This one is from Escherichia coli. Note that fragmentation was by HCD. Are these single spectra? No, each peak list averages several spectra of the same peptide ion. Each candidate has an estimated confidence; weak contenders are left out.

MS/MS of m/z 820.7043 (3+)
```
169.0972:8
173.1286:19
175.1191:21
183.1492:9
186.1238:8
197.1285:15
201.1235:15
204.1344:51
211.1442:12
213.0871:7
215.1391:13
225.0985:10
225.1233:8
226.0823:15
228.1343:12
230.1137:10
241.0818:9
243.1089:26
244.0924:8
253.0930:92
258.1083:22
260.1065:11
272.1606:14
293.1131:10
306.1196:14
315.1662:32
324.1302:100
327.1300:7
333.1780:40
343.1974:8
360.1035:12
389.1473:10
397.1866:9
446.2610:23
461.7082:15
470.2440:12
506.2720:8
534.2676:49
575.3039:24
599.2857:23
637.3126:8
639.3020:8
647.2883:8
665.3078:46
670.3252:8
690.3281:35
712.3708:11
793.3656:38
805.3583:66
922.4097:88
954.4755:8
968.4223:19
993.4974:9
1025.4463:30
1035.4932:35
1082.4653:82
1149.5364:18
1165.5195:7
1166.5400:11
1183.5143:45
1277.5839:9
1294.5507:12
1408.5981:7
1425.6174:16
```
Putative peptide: DHAPLMQEINQTGGYN[Deamidated]DEIEGK
Confidence: very strong
Alternatives: none in contention
Modified residues: deamidation on N16
Chemical formula: C103H158N28O40S
Calculated mass: 2459.0911 Da
Share of listed intensity explained: 85%
Protein's organism: Escherichia coli
Stretches of unproven order: D1-H2, P4-L5, G21-K22
Fragment annotation:
| m/z | ion |
|---|---|
| 204.1344 | y2 |
| 333.1780 | y3 |
| 446.2610 | y4 |
| 575.3039 | y5 |
| 690.3281 | y6 |
| 805.3583 | y7 |
| 968.4223 | y8 |
| 1025.4463 | y9 |
| 1082.4653 | y10 |
| 1183.5143 | y11 |
| 1425.6174 | y13 |
| 253.0930 | b2 |
| 324.1302 | b3 |
| 534.2676 | b5 |
| 665.3078 | b6 |
| 793.3656 | b7 |
| 397.1866 | b7++ |
| 922.4097 | b8 |
| 461.7082 | b8++ |
| 1035.4932 | b9 |
| 1149.5364 | b10 |
| 1277.5839 | b11 |
| 639.3020 | b11++ |
| 186.1238 | y2-H2O |
| 315.1662 | y3-H2O |
| 1294.5507 | y12-NH3 |
| 1408.5981 | y13-NH3 |
| 306.1196 | b3-H2O |
| 225.0985 | a2 |
| 506.2720 | a5 |
| 637.3126 | a6 |
| 169.0972 | int AP |
| 183.1492 | int PL-CO |
| 211.1442 | int PL |
| 228.1343 | int IN |
| 230.1137 | int QT |
| 243.1089 | int NQ |
| 258.1083 | int QE |
| 260.1065 | int MQ |
| 360.1035 | int N[Deamidated]DE |
| 389.1473 | int MQE |
| 470.2440 | int PLMQ |
| 599.2857 | int PLMQE |
| 712.3708 | int PLMQEI |